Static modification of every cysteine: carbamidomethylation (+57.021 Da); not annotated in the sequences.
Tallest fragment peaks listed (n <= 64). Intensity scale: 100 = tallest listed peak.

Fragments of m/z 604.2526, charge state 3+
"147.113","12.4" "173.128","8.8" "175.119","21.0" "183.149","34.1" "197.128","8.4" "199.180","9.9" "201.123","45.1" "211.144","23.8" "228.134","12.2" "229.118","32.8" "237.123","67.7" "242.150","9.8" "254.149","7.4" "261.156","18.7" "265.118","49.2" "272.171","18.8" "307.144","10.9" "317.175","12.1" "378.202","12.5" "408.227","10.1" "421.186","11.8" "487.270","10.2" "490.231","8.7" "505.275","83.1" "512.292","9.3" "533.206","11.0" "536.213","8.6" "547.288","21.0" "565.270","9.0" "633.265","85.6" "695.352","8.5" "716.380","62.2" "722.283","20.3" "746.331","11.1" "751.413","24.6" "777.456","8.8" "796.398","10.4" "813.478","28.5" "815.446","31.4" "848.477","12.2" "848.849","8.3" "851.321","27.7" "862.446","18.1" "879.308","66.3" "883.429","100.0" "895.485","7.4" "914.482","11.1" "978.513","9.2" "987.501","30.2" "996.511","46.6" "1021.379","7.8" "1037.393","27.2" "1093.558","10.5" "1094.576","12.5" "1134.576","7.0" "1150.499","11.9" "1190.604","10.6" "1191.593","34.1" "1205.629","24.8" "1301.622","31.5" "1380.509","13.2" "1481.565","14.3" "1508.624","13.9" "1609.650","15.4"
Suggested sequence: NSTYFVEWIPDNCK with a calcium ion in place of two protons (+37.947 Da); the site is not settled (moderate)
Observed mass: 1809.736 Da
Assignments: y5 = 633.265; y12 = 1609.650; y11 = 1508.624; y1 = 147.113; y3 = 421.186; y2 = 307.144; y4 = 536.213; y13++ = 848.849

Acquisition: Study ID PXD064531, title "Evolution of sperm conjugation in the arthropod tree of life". The protease here was trypsin. Note that the instrument was Orbitrap Fusion Lumos.